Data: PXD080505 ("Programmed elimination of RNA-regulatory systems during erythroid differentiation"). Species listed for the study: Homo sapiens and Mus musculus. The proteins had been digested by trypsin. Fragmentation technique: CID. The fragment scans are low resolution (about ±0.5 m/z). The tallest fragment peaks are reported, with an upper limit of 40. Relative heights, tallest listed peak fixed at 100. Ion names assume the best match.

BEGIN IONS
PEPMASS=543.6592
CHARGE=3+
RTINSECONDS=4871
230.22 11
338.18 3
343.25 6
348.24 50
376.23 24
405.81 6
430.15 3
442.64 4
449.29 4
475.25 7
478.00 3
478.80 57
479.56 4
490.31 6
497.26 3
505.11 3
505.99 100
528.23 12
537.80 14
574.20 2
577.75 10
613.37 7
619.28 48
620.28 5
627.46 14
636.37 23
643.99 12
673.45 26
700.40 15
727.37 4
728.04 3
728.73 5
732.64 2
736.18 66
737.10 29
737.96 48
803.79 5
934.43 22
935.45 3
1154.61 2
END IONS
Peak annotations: 376.23 is y1; 475.25 is y2; 673.45 is y4; 405.81 is y5^2; 449.29 is y6^2; 505.99 is y7^2; 643.99 is y9^2; 343.25 is b1; 490.31 is b2; 619.28 is b3; 478.80 is b6^2; 528.23 is b7^2; 1154.61 is b8; 577.75 is b8^2; 627.46 is b9^2; 537.80 is precursor-18^3; 620.28 is b3 13C
Possible peptides:
1. [+229.1629]-LFEISDVVVK[+229.1629] and a sodium ion in place of a proton (+21.982 Da), position not fixed by the fragments (prob. 90%)
Protein's organism: Mus musculus; Neutral mass: 1627.956 Da